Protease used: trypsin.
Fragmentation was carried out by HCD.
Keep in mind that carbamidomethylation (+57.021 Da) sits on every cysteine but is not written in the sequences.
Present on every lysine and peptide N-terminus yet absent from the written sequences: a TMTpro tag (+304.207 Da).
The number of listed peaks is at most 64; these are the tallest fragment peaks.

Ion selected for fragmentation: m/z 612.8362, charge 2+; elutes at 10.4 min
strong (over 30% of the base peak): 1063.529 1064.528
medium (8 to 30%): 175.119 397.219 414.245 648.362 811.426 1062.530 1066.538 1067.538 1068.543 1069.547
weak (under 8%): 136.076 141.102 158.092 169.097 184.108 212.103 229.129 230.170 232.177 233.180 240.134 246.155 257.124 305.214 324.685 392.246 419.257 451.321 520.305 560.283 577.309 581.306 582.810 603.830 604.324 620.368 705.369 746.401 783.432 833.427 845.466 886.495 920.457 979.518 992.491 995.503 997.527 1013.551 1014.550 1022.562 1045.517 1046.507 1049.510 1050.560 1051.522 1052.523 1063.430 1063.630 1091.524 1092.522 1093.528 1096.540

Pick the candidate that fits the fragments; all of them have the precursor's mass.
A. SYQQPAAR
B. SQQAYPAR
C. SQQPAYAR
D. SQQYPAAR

D, i.e. SQQYPAAR. The number of matched b and y ions is 8 for A, 10 for B, 10 for C and 12 for D.

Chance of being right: 0.99
Annotation: {"136.076": "immonium Y", "158.092": "y1-NH3", "175.119": "y1", "229.129": "y2-NH3", "240.134": "int PAA", "246.155": "y2", "305.214": "intact tag", "392.246": "b1", "397.219": "y4-NH3", "414.245": "y4", "520.305": "b2", "560.283": "y5-NH3", "577.309": "y5", "603.830": "precursor-H2O++", "604.324": "precursor-NH3++", "620.368": "a3", "648.362": "b3", "705.369": "y6", "783.432": "a4", "811.426": "b4", "833.427": "y7", "979.518": "b6", "1022.562": "a7", "1050.560": "b7"}